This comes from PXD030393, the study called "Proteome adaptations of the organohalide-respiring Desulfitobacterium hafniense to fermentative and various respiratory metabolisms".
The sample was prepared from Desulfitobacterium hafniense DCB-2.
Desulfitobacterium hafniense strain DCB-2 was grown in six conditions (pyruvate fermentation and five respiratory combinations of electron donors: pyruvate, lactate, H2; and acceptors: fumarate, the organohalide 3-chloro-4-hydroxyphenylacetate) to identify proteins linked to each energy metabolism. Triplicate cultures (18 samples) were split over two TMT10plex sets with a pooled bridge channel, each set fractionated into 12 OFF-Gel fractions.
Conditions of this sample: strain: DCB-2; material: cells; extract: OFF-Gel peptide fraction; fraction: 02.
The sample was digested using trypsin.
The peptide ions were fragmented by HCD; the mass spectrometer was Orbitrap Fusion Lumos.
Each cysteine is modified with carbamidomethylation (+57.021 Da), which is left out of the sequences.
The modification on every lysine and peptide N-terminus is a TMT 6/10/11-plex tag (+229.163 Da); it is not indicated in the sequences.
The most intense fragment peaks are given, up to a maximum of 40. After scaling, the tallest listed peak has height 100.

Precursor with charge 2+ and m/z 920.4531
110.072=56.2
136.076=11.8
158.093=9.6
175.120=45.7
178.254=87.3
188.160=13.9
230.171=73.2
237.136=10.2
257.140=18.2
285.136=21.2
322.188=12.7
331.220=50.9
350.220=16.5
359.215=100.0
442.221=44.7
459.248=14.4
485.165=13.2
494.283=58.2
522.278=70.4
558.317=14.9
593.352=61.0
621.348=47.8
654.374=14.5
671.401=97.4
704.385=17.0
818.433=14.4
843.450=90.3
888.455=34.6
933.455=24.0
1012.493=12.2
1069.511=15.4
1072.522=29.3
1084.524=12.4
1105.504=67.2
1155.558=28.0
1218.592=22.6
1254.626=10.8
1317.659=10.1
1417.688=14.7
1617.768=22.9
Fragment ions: {"110.072": "immonium H", "136.076": "immonium Y", "158.093": "y1-NH3", "175.120": "y1", "230.171": "intact tag", "237.136": "internal VH", "257.140": "internal HF-CO", "285.136": "internal HF", "322.188": "y2", "331.220": "a1", "350.220": "internal IVH", "359.215": "b1", "442.221": "y3-NH3", "459.248": "y3", "494.283": "a2", "522.278": "b2", "558.317": "y4", "593.352": "a3", "621.348": "b3", "654.374": "y5-NH3", "671.401": "y5", "704.385": "b4-CH4SO", "818.433": "b5-CH4SO", "843.450": "y7", "888.455": "prec-CH4SO++", "933.455": "b6-CH4SO", "1072.522": "y9", "1105.504": "b8-CH4SO", "1155.558": "y10-CH4SO", "1218.592": "b9-CH4SO", "1254.626": "y11-CH4SO", "1317.659": "b10-CH4SO", "1417.688": "y12-CH4SO"}
Match: EYVM[+15.9949]NDGDIVHFR (prob. 99%)
Formula: C78[13C]4H123N20[15N]O25S
Monoisotopic mass: 1838.8824 Da
Share of listed intensity explained: 87%
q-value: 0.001
Protein match: Ribosome-binding ATPase YchF (ychF, B8G0J5)
Protein positions: 351-363
Organism: Desulfitobacterium hafniense
Neutral mass: 1838.892 Da
Order not fixed by the main ion series: N5-D6, G7-D8